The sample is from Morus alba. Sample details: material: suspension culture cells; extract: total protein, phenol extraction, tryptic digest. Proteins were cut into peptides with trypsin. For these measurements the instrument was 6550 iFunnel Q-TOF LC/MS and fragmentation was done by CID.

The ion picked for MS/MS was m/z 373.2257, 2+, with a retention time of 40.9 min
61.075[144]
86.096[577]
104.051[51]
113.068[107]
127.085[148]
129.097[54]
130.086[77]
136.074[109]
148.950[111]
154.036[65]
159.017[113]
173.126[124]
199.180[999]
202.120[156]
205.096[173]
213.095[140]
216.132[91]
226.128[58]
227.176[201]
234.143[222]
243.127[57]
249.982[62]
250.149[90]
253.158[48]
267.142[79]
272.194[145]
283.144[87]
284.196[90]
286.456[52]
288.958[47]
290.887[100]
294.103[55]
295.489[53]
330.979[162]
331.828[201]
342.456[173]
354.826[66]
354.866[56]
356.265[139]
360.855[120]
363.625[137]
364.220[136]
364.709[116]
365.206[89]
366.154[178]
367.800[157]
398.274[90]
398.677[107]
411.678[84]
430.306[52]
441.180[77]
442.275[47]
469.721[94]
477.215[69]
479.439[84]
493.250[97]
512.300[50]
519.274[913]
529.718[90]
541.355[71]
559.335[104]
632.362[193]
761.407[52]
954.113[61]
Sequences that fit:
  LLGLDSK | 80%
Fragment matches:
199.180: a(2)+
519.274: y(5)+
86.096: L/I immonium
234.143: y(2)+
227.176: b(2)+
632.362: y(6)+
364.220: p-H2O++
364.709: p-NH3++
216.132: y(2)-H2O+
284.196: b(3)+
130.086: y(1)-NH3+
512.300: b(5)+